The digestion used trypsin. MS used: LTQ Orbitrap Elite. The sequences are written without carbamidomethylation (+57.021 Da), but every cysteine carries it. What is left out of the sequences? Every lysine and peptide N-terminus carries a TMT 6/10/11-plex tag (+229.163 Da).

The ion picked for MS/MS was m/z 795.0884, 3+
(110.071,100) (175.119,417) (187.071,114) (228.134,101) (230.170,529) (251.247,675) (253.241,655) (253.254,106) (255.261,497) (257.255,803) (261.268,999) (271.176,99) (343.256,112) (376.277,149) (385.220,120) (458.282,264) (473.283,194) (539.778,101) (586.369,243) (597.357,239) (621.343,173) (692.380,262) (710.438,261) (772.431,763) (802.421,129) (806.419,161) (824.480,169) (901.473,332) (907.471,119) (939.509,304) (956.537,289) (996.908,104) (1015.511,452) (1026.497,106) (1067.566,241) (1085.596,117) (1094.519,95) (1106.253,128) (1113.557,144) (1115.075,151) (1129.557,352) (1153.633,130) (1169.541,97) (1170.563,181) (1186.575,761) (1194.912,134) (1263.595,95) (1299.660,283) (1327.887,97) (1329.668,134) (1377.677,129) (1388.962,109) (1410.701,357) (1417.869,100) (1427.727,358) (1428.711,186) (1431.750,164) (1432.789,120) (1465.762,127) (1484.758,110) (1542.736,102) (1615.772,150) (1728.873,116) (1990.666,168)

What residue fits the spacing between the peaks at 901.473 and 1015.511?
The gap equals 114.038 and corresponds to asparagine (N), which has a residue mass of 114.043.

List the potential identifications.
1. IDRLNDQLGNNEGELANLR, almost certain, 99%

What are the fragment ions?
y1+ at 175.12, int EG at 187.07, int LN at 228.13, cleaved tag at 230.17, y2-NH3+ at 271.18, b1+ at 343.26, y3-NH3+ at 385.22, b2+ at 458.28, y4+ at 473.28, y5+ at 586.37, b3-NH3+ at 597.36, b4-NH3+ at 710.44, y7+ at 772.43, b12++ at 806.42, b5-NH3+ at 824.48, y8+ at 901.47, b6-NH3+ at 939.51, b6+ at 956.54, y9+ at 1015.51, b7-NH3+ at 1067.57, y10+ at 1129.56, y11-NH3+ at 1169.54, y11+ at 1186.58, y12+ at 1299.66, y13-NH3+ at 1410.70, y13+ at 1427.73, b11-NH3+ at 1465.76, y14+ at 1542.74

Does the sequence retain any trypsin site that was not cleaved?
The peptide has 1, after R3.